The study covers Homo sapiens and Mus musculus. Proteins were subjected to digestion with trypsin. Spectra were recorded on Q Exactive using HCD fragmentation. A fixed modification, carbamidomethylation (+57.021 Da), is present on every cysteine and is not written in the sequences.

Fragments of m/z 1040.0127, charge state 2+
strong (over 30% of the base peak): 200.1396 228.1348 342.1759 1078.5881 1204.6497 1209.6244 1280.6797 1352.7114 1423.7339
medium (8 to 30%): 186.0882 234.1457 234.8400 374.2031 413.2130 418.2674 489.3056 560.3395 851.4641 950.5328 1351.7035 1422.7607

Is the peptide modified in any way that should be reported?
Modifications to report: none.

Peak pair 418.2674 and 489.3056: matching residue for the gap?
The match is alanine (A): gap 71.0382, residue mass 71.0371.

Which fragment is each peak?
234.1457	y2 +SK
418.2674	y4 +AL
489.3056	y5 +A
560.3395	y6 +A
851.4641	y8 +YQ
950.5328	y9 +V
1078.5881	y11 +GA
1209.6244	y12 +M
1280.6797	y13 +A
1351.7035	y14 +A
1422.7607	y15 +A
228.1348	b2 +NI
342.1759	b3 +N
413.2130	b4 +A
200.1396	a2
186.0882	NA internal

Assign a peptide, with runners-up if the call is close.
NINADEAAAMGAVYQAAALSK
ID confidence: confident

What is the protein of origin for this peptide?
Hypoxia up-regulated protein 1 (HYOU1, Q9Y4L1, Homo sapiens), residues 408 to 428 (not unique: other genes encoding it, 1).

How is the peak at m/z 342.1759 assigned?
That's b3 at m/z 342.1759, in other words the first 3 residues (NIN), charge 1+.

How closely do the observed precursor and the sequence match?
Calculated m/z: 1040.0124; error: +0.3 ppm.

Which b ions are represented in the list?
b2, b3 and b4.